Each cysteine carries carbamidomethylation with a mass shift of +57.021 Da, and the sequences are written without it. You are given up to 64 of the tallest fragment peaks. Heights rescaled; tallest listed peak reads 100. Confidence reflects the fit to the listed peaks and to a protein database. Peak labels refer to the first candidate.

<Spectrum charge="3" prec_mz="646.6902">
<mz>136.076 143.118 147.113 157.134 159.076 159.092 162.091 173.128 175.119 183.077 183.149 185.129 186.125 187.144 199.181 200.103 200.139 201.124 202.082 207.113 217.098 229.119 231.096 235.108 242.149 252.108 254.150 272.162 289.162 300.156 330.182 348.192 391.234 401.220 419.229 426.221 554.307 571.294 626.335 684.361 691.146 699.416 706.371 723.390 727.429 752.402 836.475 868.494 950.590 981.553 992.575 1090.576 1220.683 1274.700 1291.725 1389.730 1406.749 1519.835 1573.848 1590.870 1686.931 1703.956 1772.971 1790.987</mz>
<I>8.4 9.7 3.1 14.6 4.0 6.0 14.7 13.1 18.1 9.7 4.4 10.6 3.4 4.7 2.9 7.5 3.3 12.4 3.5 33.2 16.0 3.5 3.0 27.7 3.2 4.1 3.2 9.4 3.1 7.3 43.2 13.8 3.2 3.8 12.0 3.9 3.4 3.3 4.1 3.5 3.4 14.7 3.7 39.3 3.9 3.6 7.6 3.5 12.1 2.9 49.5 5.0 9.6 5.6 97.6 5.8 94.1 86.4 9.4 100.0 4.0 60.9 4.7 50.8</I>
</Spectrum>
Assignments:
175.119,y1
289.162,y2
426.221,y3
626.335,y5
723.390,y6
836.475,y7
992.575,y8
554.307,y9²⁺
1220.683,y10
1291.725,y11
1406.749,y12
1519.835,y13
1590.870,y14
1703.956,y15
1790.987,y16
235.108,b2
348.192,b3
419.229,b4
1090.576,y9-NH3
1274.700,y11-NH3
1389.730,y12-NH3
1573.848,y14-NH3
1686.931,y15-NH3
1772.971,y16-H2O
217.098,b2-H2O
330.182,b3-H2O
401.220,b4-H2O
207.113,a2
391.234,a4
157.134,int LA-CO
173.128,int SL-CO
185.129,int LA
201.124,int SL
229.119,int ID
252.108,int HN
254.150,int SLA-H2O
272.162,int SLA
300.156,int AID
Top hit: FSLAIDAIDRIPSLHNR
Chance of being right: 99%
Competing matches: none in contention
Modified residues: none
Chemical formula: C86H140N26O25
Error: +0.2 ppm
Explained intensity: 86%
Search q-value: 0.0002
Taxon: Verticillium dahliae
Observed mass: 1937.049 Da
Stretches of unproven order: S13-L14

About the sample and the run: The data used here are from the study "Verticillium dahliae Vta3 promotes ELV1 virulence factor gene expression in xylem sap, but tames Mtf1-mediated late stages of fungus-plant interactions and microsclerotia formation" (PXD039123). The sample comes from Verticillium dahliae JR2. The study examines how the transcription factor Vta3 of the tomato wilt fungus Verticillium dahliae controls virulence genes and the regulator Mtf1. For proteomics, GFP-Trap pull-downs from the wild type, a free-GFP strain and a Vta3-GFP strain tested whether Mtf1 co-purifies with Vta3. Sample details: strain: JR2; material: mycelium; medium: potato dextrose medium; time: 5 days growth; extract: GFP-Trap pull-down eluate. Proteolytic enzyme: trypsin. Instrument of acquisition: Q Exactive HF. Note that fragments of known charge are reported as if singly charged.